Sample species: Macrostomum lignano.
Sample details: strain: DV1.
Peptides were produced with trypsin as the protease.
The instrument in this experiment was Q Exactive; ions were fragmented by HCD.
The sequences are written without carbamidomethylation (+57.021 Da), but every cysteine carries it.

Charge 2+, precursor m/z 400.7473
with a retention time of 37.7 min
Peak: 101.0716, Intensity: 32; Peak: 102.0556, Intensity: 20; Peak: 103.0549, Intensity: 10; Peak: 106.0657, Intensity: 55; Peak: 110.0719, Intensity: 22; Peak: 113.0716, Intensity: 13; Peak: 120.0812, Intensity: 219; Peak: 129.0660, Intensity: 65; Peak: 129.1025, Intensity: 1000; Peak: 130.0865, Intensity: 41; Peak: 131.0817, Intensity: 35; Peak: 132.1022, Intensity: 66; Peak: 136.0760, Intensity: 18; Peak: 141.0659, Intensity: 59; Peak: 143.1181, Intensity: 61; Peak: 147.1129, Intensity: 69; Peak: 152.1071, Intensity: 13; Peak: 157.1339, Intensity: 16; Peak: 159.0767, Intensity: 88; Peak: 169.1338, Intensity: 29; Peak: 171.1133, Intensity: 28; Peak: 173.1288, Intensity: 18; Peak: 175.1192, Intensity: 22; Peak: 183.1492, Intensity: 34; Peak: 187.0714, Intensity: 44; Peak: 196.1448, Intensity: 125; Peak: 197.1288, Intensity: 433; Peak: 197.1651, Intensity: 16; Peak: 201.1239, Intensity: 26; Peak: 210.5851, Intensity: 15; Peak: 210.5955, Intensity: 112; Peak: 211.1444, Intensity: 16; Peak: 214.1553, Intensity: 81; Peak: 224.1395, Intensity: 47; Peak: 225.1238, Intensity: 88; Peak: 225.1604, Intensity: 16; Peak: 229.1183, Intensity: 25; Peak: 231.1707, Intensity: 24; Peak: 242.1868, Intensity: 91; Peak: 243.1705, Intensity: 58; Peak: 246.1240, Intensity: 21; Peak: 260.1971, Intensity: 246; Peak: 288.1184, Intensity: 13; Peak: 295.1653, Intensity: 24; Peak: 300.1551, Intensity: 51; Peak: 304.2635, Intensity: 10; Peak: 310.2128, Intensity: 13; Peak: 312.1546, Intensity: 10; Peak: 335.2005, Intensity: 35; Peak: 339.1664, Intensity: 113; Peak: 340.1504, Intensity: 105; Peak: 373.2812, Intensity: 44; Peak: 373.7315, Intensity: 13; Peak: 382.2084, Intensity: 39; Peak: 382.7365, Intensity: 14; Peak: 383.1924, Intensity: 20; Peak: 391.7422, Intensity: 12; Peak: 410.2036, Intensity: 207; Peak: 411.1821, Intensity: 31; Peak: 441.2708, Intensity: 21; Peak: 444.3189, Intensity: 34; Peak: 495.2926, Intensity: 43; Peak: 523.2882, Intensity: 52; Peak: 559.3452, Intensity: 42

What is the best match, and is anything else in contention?
1) QLDALKL (near certain)

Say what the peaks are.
{"y2": 260.1971, "b4-H2O": 410.2036, "b3-H2O": 339.1664, "b3-NH3": 340.1504, "y2-H2O": 242.1868, "b2-NH3": 225.1238, "a2": 214.1553, "y1": 132.1022, "y2-NH3": 243.1705, "b5-H2O": 523.2882, "internal LDA": 300.1551, "b2-H2O": 224.1395, "y3": 373.2812, "y5": 559.3452, "b6(2+)": 335.2005, "y4": 444.3189, "a1": 101.0716, "prec-H2O(2+)": 391.7422}

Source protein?
Reverse transcriptase (A0A1I8HXB3), residues 1544 to 1550 (other genes whose proteins hold it: 4).

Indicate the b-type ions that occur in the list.
b6.

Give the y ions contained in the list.
y1, y2, y3, y4 and y5.